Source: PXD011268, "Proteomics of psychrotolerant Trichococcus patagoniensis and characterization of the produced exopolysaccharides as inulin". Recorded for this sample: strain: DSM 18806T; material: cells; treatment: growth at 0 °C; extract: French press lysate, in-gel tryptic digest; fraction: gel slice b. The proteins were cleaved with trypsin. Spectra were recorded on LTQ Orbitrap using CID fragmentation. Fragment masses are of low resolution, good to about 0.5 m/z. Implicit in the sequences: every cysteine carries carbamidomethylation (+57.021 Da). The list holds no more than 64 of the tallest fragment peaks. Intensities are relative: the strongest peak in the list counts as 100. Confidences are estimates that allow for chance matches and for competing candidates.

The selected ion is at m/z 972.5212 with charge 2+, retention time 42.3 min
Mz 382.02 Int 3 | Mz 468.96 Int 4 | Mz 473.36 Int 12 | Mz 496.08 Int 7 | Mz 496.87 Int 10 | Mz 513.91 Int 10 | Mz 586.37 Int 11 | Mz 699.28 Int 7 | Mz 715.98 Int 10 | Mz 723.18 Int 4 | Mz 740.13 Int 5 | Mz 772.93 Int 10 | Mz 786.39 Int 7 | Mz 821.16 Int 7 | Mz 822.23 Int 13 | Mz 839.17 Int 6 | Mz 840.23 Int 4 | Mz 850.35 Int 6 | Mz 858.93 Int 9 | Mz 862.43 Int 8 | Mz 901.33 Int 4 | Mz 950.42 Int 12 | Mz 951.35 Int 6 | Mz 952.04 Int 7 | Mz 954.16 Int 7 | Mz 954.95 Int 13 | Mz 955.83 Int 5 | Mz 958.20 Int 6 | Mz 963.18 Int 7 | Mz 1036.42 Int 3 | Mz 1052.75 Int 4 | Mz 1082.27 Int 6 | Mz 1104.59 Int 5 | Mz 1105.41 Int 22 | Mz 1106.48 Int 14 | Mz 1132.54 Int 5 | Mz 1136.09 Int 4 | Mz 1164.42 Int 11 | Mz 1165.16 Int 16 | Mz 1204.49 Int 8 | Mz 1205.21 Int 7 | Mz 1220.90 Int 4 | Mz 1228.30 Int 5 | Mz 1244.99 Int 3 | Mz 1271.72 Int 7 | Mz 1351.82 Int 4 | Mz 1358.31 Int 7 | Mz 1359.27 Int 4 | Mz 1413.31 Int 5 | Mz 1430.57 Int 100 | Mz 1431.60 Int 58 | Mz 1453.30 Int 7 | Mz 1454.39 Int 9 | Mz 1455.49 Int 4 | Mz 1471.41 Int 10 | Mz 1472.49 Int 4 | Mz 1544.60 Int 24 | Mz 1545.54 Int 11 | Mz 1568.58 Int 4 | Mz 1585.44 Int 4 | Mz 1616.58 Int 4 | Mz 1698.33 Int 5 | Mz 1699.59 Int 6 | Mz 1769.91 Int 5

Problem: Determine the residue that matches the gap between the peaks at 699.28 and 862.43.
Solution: The distance between the peaks is 163.15, which fits the residue mass of tyrosine (Y), 163.06.

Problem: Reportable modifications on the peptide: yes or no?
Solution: No, none to report.

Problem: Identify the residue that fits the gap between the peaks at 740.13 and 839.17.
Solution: The separation is 99.04, consistent with valine (V) at residue mass 99.07.

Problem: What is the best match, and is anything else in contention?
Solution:
- LNTANPEVQDYLLNIAR [high, 99%]

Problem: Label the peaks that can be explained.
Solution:
| m/z | ion |
|---|---|
| 473.36 | y4 |
| 586.37 | y5 |
| 699.28 | y6 |
| 862.43 | y7 |
| 1105.41 | y9 |
| 1204.49 | y10 |
| 1430.57 | y12 |
| 715.98 | y12²⁺ |
| 1544.60 | y13 |
| 772.93 | y13²⁺ |
| 858.93 | y15²⁺ |
| 513.91 | b5 |
| 740.13 | b7 |
| 839.17 | b8 |
| 1082.27 | b10 |
| 1358.31 | b12 |
| 1471.41 | b13 |
| 1585.44 | b14 |
| 1769.91 | b16 |
| 1699.59 | y15-NH3 |
| 382.02 | b4-H2O |
| 496.08 | b5-H2O |
| 496.87 | b5-NH3 |
| 723.18 | b7-NH3 |
| 821.16 | b8-H2O |
| 822.23 | b8-NH3 |
| 950.42 | b9-NH3 |
| 1228.30 | b11-NH3 |
| 1454.39 | b13-NH3 |
| 1568.58 | b14-NH3 |
| 840.23 | b8 13C |
| 951.35 | b9-NH3 13C |
| 1106.48 | y9 13C |
| 1359.27 | b12 13C |
| 1431.60 | y12 13C |
| 1455.49 | b13-NH3 13C |
| 1472.49 | b13 13C |
| 1545.54 | y13 13C |

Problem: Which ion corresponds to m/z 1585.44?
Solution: m/z 1585.44 is assigned as b14, that is, the first 14 residues (LNTANPEVQDYLLN), charge 1+.

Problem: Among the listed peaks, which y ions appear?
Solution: y4, y5, y6, y7, y9, y10, y12, y13 and y15.

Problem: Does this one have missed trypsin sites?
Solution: Zero.

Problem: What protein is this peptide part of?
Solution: Glycosidase (C8U37_104101, A0A2T5INQ6), residues 309 to 325.